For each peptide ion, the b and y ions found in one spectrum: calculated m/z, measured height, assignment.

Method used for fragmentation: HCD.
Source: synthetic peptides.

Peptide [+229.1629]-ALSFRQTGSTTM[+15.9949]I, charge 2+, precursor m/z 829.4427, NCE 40
132.1019|9 (y1)
279.1373|21 (y2)
301.2073|100 (b1)
380.1850|4 (y3)
414.2914|49 (b2)
466.7794|10 (b6(2+))
501.3234|50 (b3)
517.3032|5 (b7(2+))
545.8140|10 (b8(2+))
589.3300|18 (b9(2+))
639.8538|33 (b10(2+))
648.3918|51 (b4)
690.3777|51 (b11(2+))
763.8954|5 (b12(2+))
804.4929|13 (b5)
1177.6527|5 (b9)
1278.7003|3 (b10)

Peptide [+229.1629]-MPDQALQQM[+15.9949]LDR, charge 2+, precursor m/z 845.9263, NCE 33
175.1190|48 (y1)
361.2107|100 (b1)
403.2299|3 (y3)
573.2904|48 (b3)
665.8246|3 (y11(2+))
701.3490|7 (b4)
772.3861|17 (b5)
885.4702|14 (b6)
1013.5287|10 (b7)
1118.5623|7 (y9)
1141.5873|3 (b8)
1330.6420|14 (y11)

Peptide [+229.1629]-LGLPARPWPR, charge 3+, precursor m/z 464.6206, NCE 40
175.1190|48 (y1)
272.1717|40 (y2)
278.1555|7 (y4(2+))
343.2543|23 (b1)
356.2061|2 (y5(2+))
391.7246|1 (y6(2+))
400.2757|98 (b2)
419.2790|16 (b6(2+))
440.2510|12 (y7(2+))
458.2510|14 (y3)
467.8054|6 (b7(2+))
496.7931|3 (y8(2+))
513.3598|100 (b3)
525.3038|15 (y9(2+))
555.3038|84 (y4)
560.8451|8 (b8(2+))
610.4125|2 (b4)
681.4497|10 (b5)
879.4948|6 (y7)
1049.6003|2 (y9)